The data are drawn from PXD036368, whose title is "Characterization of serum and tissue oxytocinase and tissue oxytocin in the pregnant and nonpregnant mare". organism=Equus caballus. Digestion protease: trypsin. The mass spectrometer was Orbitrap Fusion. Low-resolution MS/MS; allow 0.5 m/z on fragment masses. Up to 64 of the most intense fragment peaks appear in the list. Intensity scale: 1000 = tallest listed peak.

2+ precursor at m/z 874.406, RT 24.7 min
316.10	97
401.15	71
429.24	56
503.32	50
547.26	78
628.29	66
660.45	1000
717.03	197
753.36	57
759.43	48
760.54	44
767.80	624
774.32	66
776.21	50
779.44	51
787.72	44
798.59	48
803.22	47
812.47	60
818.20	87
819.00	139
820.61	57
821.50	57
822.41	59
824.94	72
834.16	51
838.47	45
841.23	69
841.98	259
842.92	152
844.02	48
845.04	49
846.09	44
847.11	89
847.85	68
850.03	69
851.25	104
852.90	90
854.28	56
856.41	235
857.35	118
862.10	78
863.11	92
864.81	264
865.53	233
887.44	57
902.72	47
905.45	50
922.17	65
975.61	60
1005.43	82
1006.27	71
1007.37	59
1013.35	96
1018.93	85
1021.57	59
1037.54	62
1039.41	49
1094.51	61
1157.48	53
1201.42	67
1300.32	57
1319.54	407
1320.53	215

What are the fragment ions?
| m/z | ion |
|---|---|
| 547.26 | y5 |
| 1094.51 | y10 |
| 1319.54 | y12 |
| 660.45 | y12++ |
| 717.03 | y13++ |
| 774.32 | y14++ |
| 316.10 | b3 |
| 429.24 | b4 |
| 1201.42 | b11 |
| 1300.32 | b12 |
| 628.29 | y6-H2O |
| 1013.35 | b9-H2O |
| 401.15 | a4 |
| 865.53 | parent-H2O++ |
| 1320.53 | y12 iso1 |

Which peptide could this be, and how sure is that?
AEDLPQM(ox)DDAVVDSVK
Match probability: 0.99

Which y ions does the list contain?
y5, y10, y12, y13 and y14.